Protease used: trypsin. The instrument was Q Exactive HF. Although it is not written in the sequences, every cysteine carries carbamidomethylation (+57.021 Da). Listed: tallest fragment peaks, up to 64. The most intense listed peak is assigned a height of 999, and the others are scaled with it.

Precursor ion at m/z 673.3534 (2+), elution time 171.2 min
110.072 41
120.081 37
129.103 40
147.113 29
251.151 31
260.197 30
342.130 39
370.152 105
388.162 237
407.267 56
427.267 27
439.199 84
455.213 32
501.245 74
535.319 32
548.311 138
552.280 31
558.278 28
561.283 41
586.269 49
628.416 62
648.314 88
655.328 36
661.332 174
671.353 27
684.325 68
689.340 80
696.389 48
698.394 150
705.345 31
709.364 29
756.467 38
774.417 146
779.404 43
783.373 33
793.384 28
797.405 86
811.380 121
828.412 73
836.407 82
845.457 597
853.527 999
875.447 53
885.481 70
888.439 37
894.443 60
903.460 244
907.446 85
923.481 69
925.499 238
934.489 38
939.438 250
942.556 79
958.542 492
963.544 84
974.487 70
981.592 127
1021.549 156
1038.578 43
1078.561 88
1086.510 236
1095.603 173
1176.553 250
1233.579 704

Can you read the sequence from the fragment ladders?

The neutral mass calculated from the precursor m/z 673.3534 and charge 2+ is 1344.692 Da.

y ions read from the C-terminal end; the starting point is water plus a proton (19.018):
y1 147.113: +128.095 = K
y2 260.197: +113.084 = L/I
y3 407.267: +147.070 = F
y5 698.394: +291.127 = perhaps Q + Y (order unknown)
y6 845.457: +147.063 = F
y7 958.542: +113.085 = L/I
y8 1095.603: +137.061 = H
Remainder from the last y ion to MH+: 250.10 = perhaps S + Y (order unknown)

Start at 1.007 (a proton) and follow the b series from the N-terminus:
b 388.162: +387.155 = an unassigned stretch
b 501.245: +113.083 = L/I
b 648.314: +147.069 = F
b 811.380: +163.066 = Y
b 939.438: +128.058 = Q
b 1086.510: +147.072 = F
Final b -> MH+ less water: 241.18 = perhaps K + L/I (order unknown)

The steps fix <250.10>HLFYQFLK, where a mass stands for residues that they leave open. Mass does not tell L from I, so L stands for either.

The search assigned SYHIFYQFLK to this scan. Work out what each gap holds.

250.10: SY, 250.095 by calculation
Total: 1344.687 Da calculated, 1344.692 Da from the precursor.

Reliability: high, 99%
Peak assignments:
y1 147.113
y2 260.197
y3 407.267
y5 698.394
y6 845.457
y7 958.542
y8 1095.603
b3 388.162
b4 501.245
b5 648.314
b6 811.380
b7 939.438
b8 1086.510
y1-H2O 129.103
b3-H2O 370.152
int(FYQ) 439.199
int(IFYQ) 552.280
int(YHIF) 561.283
int(FYQF) 586.269
H immonium 110.072
F immonium 120.081
Likely interfering peptide: LKPEDITQIQPQQLVLR/3 at m/z 673.73, with y5 628.416, y7 853.527, b8 925.499, y8 981.592